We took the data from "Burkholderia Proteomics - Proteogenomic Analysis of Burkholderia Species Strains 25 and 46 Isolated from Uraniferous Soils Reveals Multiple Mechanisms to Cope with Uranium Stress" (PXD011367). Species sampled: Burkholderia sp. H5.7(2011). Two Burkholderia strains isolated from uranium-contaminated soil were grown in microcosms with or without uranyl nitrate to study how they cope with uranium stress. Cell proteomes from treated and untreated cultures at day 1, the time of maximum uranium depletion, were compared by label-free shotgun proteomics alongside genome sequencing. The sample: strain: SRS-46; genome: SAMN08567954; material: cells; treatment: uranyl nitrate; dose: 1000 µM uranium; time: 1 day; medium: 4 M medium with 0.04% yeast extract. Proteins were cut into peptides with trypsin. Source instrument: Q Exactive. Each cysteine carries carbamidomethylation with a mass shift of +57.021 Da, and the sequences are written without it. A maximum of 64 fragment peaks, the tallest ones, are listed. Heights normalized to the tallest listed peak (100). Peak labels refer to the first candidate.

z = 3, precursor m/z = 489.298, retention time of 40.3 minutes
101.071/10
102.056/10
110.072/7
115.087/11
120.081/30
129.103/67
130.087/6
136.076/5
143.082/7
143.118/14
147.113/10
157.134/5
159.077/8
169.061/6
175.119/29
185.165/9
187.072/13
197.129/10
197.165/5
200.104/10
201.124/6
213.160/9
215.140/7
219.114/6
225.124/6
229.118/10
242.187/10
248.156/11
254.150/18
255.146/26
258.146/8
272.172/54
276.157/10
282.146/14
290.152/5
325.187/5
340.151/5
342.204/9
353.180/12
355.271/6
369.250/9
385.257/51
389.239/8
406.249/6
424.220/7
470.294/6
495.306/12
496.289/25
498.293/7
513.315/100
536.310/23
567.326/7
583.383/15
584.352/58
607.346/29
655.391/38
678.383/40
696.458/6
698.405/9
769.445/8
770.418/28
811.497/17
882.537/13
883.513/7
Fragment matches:
- 175.119: y1
- 272.172: y2
- 385.257: y3
- 513.315: y4
- 584.352: y5
- 655.391: y6
- 770.418: y7
- 242.187: b2
- 355.271: b3
- 583.383: b5
- 811.497: b7
- 406.249: b7(2+)
- 882.537: b8
- 255.146: y2-NH3
- 495.306: y4-H2O
- 496.289: y4-NH3
- 567.326: y5-NH3
- 115.087: int. AA-CO
- 143.082: int. AA
- 159.077: int. DA-CO
- 185.165: int. IV-CO
- 187.072: int. DA
- 200.104: int. AQ
- 201.124: int. VE-CO
- 213.160: int. IV
- 229.118: int. VE
- 342.204: int. IVE
- 101.071: imm. Q
- 102.056: imm. E
Sequences that fit: {"IKIVELDAAQLPR": 0.30, "LKIVELDAAQIPR": 0.30, "IKLVELDAAQLPR": 0.30}
Precursor neutral mass: 1464.872 Da